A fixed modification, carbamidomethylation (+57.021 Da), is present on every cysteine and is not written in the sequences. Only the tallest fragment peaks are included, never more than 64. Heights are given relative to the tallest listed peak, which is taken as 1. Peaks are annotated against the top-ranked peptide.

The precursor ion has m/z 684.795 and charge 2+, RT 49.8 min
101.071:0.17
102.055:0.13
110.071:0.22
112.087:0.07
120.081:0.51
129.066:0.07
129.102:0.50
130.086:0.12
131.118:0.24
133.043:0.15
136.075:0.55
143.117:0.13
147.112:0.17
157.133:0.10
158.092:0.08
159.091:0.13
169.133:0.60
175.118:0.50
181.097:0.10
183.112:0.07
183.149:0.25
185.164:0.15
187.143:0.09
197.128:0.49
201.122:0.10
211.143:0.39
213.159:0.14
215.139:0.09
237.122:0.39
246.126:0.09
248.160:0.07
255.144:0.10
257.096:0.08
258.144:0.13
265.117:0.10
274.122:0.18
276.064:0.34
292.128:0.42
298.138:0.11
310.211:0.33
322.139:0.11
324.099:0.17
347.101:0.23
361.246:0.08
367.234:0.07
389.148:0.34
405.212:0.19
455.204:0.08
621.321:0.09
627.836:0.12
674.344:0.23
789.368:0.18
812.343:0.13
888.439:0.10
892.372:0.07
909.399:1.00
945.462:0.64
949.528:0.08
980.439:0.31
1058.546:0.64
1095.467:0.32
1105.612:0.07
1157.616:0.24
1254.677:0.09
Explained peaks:
112.087,immonium R-NH3
120.081,immonium F
133.043,immonium C(cam)
158.092,y(1)-NH3
159.091,immonium W
175.118,y(1)
246.126,a(2)
274.122,b(2)
347.101,int. CDA
389.148,b(3)
455.204,y(7)(2+)
812.343,y(6)
892.372,y(7)-NH3
909.399,y(7)
980.439,y(8)
1095.467,y(9)
Best match: ICDAPGSWFCR (very high, 99%)
Molecular formula: C59H85N17O17S2; Theoretical neutral mass: 1367.5751 Da; Intensity explained: 30%; Bond coverage: 5 of 10; Protein: dolichyl-diphosphooligosaccharide--protein glycotransferase (PHATRDRAFT_55198, B7GE39); Measured neutral mass: 1367.575 Da; Order taken from the database: I1-C2, G6-C10

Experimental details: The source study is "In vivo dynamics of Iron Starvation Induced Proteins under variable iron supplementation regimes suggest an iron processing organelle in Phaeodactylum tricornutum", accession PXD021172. The sample is from Phaeodactylum tricornutum. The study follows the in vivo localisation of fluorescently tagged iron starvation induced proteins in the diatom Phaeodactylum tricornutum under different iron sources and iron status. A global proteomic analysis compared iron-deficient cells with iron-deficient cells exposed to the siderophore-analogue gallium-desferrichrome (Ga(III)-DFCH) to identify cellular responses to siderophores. Conditions of this sample: material: cells. Proteolysis: trypsin. Mass spectrometer used: Q Exactive Plus.